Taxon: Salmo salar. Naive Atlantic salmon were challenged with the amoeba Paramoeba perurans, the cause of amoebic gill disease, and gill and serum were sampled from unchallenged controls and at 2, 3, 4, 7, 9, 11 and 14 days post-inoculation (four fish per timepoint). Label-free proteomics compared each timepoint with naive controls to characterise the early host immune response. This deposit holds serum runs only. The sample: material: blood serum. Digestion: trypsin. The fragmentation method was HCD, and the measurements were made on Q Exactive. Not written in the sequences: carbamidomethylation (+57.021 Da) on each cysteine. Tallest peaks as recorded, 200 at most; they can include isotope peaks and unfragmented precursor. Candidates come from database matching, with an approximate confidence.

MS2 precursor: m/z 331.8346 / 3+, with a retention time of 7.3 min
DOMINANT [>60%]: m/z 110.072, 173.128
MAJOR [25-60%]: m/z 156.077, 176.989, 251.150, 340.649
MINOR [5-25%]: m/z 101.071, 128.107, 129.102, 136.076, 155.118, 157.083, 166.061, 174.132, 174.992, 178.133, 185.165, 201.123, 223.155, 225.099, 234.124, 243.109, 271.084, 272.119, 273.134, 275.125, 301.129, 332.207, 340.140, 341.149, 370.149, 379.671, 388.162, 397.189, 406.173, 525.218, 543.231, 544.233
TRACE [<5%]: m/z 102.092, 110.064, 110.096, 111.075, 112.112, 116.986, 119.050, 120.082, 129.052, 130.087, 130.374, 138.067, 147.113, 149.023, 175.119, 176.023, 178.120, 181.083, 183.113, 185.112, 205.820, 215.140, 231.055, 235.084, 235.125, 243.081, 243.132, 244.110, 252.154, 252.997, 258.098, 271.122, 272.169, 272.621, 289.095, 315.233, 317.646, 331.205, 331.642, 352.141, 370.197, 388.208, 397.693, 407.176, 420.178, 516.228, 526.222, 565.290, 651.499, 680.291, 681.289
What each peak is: 156.077 [y1]; 243.109 [y2]; 406.173 [y3]; 543.231 [y4]; 272.119 [y4^2+]; 680.291 [y5]; 340.649 [y5^2+]; 397.189 [y6^2+]; 201.123 [b2]; 138.067 [y1-H2O]; 225.099 [y2-H2O]; 388.162 [y3-H2O]; 525.218 [y4-H2O]; 183.113 [b2-H2O]; 173.128 [a2]; 223.155 [internal-LH-CO]; 251.150 [internal-LH]; 273.134 [internal-HY-CO]; 275.125 [internal-HH]; 301.129 [internal-HY]; 388.208 [internal-LHH]; 110.072 [imm(H)]; 136.076 [imm(Y)]; 111.075 [imm(H) isotope]; 174.132 [a2 isotope]; 244.110 [y2 isotope]; 252.154 [internal-LH isotope]; 272.621 [y4^2+ isotope]; 341.149 [y5^2+ isotope]; 397.693 [y6^2+ isotope]; 407.176 [y3 isotope]; 526.222 [y4-H2O isotope]; 544.233 [y4 isotope]; 681.289 [y5 isotope]
Peptide: TVLHHYSH
Estimated confidence: very high, 99%
Modified residues: none; Calculated monoisotopic mass: 992.4828 Da; Error: -0.8 ppm; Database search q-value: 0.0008; Order taken from the database: T1-V2